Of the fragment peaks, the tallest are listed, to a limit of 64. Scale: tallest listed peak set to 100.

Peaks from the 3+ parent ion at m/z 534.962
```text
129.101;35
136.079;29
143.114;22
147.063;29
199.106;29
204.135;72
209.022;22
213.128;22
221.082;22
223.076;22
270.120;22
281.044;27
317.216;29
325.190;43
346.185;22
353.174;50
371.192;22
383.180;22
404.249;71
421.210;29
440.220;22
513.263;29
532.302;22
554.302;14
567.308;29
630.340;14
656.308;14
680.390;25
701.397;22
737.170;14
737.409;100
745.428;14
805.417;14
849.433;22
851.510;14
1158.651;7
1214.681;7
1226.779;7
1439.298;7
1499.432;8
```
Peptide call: EAAVLDGPLGLYSLGK (confidence 90%)
Modifications: none
Monoisotopic mass: 1601.8665 Da
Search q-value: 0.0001
From protein: CUB domain-containing protein (LOC103351441, A0A5F9C668)
Position in protein: 479-494
Protein's organism: Oryctolagus cuniculus
Residues the ladder does not order: E1-V4, L5-G7, P8-L9, G15-K16
What each peak is: y_7 at 737.409, y_2 at 204.135, y_4 at 404.249, b_4-H2O at 353.174, y_1-H2O at 129.101, y_3 at 317.216, y_5 at 567.308, y_6 at 680.390, b_4 at 371.192, b_7 at 656.308, y_12-H2O at 1214.681

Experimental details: Organism(s): Oryctolagus cuniculus. The sample: strain: paternal line R; material: seminal plasma; extract: 1D SDS-PAGE gel slices, in-gel trypsin digest. The peptides result from digestion with trypsin. Instrument: TripleTOF 5600.